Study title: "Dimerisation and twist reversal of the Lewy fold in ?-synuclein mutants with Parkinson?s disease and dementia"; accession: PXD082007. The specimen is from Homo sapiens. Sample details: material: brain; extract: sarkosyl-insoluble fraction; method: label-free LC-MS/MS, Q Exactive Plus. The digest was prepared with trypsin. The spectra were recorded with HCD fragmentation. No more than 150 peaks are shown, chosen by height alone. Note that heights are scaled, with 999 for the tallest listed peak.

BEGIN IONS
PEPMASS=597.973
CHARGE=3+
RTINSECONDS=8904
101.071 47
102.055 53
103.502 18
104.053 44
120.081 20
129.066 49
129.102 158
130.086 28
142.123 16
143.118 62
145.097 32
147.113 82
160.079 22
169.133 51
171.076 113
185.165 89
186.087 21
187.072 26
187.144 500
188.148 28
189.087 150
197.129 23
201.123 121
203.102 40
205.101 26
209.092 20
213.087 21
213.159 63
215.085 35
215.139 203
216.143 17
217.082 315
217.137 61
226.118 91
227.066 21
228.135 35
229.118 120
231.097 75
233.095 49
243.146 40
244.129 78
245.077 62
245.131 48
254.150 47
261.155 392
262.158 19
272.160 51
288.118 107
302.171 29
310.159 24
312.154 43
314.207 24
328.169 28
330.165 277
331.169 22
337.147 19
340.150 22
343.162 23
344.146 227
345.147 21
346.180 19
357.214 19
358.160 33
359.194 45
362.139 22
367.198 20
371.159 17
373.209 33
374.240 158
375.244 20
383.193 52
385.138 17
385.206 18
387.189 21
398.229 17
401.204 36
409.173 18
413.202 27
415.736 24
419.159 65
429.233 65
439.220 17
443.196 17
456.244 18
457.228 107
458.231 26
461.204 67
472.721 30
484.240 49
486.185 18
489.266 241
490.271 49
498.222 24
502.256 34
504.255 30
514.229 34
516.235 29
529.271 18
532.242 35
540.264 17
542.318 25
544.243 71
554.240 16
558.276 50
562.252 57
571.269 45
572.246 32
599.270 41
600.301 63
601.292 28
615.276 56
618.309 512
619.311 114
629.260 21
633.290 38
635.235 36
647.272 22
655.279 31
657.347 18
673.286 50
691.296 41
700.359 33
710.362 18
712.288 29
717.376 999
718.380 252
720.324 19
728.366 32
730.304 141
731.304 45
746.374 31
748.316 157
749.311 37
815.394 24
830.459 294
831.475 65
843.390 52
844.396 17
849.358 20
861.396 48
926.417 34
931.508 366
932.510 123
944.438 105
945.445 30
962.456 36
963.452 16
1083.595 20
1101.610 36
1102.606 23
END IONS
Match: TDIMTEGITIVEDINK
Posterior probability: 0.99
Formula: C76H130N18O29S
Monoisotopic mass: 1790.8972 Da
Matched intensity: 81%
Bond coverage: 14 of 15
Protein match: Syntaxin-binding protein 1 (STXBP1, P61764)
Residues: 48-63
Protein's organism: Homo sapiens
Specificity: one end was not made by the enzyme
Peak annotations: 102.055 (E immonium) | 104.053 (M immonium) | 129.102 (y1-H2O) | 130.086 (y1-NH3) | 147.113 (y1) | 185.165 (internal IV-CO) | 187.072 (internal EG) | 187.144 (internal IT-CO) | 188.148 (internal IT-CO isotope) | 189.087 (a2) | 197.129 (internal IT-H2O) | 201.123 (internal DI-CO) | 203.102 (internal TE-CO) | 205.101 (internal MT-CO) | 213.087 (internal TE-H2O) | 213.159 (internal IV) | 215.085 (internal MT-H2O) | 215.139 (internal IT) | 216.143 (internal IT isotope) | 217.082 (b2) | 217.137 (internal IM-CO) | 227.066 (internal ED-H2O) | 228.135 (internal IN) | 229.118 (internal DI) | 231.097 (internal TE) | 233.095 (internal MT) | 243.146 (y2-H2O) | 244.129 (y2-NH3) | 245.077 (internal ED) | 245.131 (internal IM) | 254.150 (internal GIT-H2O) | 261.155 (y2) | 262.158 (y2 isotope) | 272.160 (internal GIT) | 288.118 (internal TEG) | 302.171 (a3) | 312.154 (b3-H2O) | 314.207 (internal TIV) | 328.169 (internal IMT-H2O) | 330.165 (b3) | 331.169 (b3 isotope) | 340.150 (internal EDI-H2O) | 343.162 (internal DIN) | 344.146 (internal VED) | 345.147 (internal VED isotope) | 346.180 (internal IMT) | 357.214 (y3-NH3) | 358.160 (internal EDI) | 359.194 (y6++) | 362.139 (internal MTE) | 374.240 (y3) | 375.244 (y3 isotope) | 401.204 (internal TEGI) | 415.736 (y7++) | 419.159 (internal MTEG) | 443.196 (b4-H2O) | 457.228 (internal IVED) | 458.231 (internal IVED isotope) | 461.204 (b4) | 489.266 (y4) | 490.271 (y4 isotope) | 544.243 (b5-H2O) | 562.252 (b5) | 600.301 (y5-H2O) | 618.309 (y5) | 619.311 (y5 isotope) | 657.347 (y12-H2O++) | 673.286 (b6-H2O) | 691.296 (b6) | 717.376 (y6) | 718.380 (y6 isotope) | 720.324 (a7) | 730.304 (b7-H2O) | 731.304 (b7-H2O isotope) | 748.316 (b7) | 830.459 (y7) | 843.390 (b8-H2O) | 844.396 (b8-H2O isotope) | 861.396 (b8) | 931.508 (y8) | 932.510 (y8 isotope) | 944.438 (b9-H2O) | 945.445 (b9-H2O isotope) | 962.456 (b9) | 963.452 (b9 isotope) | 1083.595 (y10-H2O) | 1101.610 (y10) | 1102.606 (y10 isotope)